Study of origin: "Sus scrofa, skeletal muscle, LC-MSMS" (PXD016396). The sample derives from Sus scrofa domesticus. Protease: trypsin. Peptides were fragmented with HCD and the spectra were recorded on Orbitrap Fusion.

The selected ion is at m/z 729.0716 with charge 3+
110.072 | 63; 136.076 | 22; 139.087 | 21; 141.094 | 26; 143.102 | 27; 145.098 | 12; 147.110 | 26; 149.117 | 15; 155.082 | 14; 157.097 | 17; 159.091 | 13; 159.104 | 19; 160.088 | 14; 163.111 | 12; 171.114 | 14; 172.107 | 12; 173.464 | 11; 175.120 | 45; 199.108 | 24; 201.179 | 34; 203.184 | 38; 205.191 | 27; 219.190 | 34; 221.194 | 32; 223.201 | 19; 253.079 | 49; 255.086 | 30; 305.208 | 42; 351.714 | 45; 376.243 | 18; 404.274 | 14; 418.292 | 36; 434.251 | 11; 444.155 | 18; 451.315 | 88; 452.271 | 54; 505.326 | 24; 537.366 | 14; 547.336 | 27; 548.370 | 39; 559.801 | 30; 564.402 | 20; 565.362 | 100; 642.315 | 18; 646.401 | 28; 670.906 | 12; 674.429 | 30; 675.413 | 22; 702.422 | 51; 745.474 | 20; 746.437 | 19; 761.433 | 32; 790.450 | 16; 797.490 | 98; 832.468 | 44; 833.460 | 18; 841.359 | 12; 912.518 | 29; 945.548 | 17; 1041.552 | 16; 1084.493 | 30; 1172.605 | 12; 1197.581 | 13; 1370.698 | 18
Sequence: (itraq8)-FLHIPTMEN(deam)GPELILR (highly likely)
Molecular formula: C93[13C]7H161N24[15N]O27S; Precursor error: +0.5 ppm; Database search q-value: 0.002; Measured neutral mass: 2184.193 Da
What each peak is:
b2 565.362
y7 797.490
imm H 110.072
b3 702.422
b3^2 351.714
y1 175.120
a3 674.429
y8 912.518
y12 1370.698
y9 1041.552
a2 537.366
y10 1172.605